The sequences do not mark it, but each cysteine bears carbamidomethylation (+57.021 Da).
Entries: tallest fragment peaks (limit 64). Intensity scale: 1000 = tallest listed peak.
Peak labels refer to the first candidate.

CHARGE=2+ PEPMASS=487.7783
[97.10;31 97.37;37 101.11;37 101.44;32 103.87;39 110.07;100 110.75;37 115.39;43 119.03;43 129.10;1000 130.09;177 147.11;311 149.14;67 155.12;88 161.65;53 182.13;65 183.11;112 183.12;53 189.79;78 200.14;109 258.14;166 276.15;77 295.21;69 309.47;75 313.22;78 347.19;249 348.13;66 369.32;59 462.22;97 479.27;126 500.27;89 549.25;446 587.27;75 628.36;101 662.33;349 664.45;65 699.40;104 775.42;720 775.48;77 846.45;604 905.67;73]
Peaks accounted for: 101.11 [a_1] | 129.10 [y_1-H2O] | 130.09 [y_1-NH3] | 147.11 [y_1] | 182.13 [b_2-H2O] | 183.11 [b_2-NH3] | 200.14 [b_2] | 258.14 [y_2-H2O] | 276.15 [y_2] | 295.21 [b_3-H2O] | 313.22 [b_3] | 347.19 [y_3] | 462.22 [y_4] | 479.27 [parent-NH3^2] | 549.25 [y_5] | 628.36 [b_6] | 662.33 [y_6] | 699.40 [b_7] | 775.42 [y_7] | 846.45 [y_8]
Putative peptide: KALISDAEK
Probability: 99%
PTMs: none
Precursor error: -2.4 ppm
Explained intensity: 80%
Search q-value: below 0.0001
Protein match: Spermine/spermidine N-acetyltransferase (Fjoh_3300, A5FEQ7)
Protein positions: 8-16
Precursor neutral mass: 973.542 Da
Order not fixed by the main ion series: none

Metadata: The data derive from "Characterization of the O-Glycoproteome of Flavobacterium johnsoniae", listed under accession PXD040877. Origin (species): Flavobacterium johnsoniae UW101. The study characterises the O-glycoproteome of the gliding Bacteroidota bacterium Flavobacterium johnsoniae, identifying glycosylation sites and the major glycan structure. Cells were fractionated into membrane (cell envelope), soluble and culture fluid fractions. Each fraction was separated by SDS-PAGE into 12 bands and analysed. Recorded for this sample: strain: UW101; extract: SDS-PAGE gel bands, trypsin digest. Proteins were digested with trypsin. Spectra from Orbitrap Fusion Lumos.